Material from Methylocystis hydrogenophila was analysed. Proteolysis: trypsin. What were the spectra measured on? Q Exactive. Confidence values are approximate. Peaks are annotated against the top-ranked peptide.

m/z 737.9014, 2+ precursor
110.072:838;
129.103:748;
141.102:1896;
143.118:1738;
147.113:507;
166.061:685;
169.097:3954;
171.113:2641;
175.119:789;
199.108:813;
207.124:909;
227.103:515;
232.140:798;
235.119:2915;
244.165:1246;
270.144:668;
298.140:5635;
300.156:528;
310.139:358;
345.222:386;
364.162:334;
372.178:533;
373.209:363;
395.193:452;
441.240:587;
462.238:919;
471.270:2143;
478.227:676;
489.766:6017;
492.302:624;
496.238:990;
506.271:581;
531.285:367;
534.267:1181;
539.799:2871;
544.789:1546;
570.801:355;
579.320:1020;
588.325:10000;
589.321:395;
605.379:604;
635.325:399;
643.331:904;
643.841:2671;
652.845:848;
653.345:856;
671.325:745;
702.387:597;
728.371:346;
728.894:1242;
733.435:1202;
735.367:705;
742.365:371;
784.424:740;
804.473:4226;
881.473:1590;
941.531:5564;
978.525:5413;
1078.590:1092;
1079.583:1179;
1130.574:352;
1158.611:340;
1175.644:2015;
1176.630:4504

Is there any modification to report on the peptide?
No reportable modification.

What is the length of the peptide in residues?
Number of residues: 13.

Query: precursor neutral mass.
1473.788 Da [(m/z − 1.00728) × 2].

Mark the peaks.
175.12: y1 +R
232.14: y2 +G
345.22: y3 +I
605.38: y5 +IF
733.44: y6 +Q
804.47: y7 +A
941.53: y8 +H
471.27: y8++
1078.59: y9 +H
539.80: y9++
1175.64: y10 +P
588.33: y10++
652.85: y11++ +E
702.39: y12++ +V
171.11: b2 +AV
300.16: b3 +E
534.27: b5 +PH
671.33: b6 +H
742.37: b7 +A
1130.57: b10 +QIF
531.29: y9-NH3++
1158.61: y10-NH3
643.84: y11-H2O++
143.12: a2
506.27: a5
643.33: a6
728.89: p-H2O++
199.11: int. EP-CO
207.12: int. PH-CO
227.10: int. EP
235.12: int. PH
364.16: int. EPH
372.18: int. PHH
110.07: immonium H
653.35: y11++ iso1

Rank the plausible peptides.
AVEPHHAQIFIGR
Assignment confidence: 99%

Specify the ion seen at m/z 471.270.
What appears at m/z 471.270 is y8++, namely the last 8 residues (HAQIFIGR), charge 2+.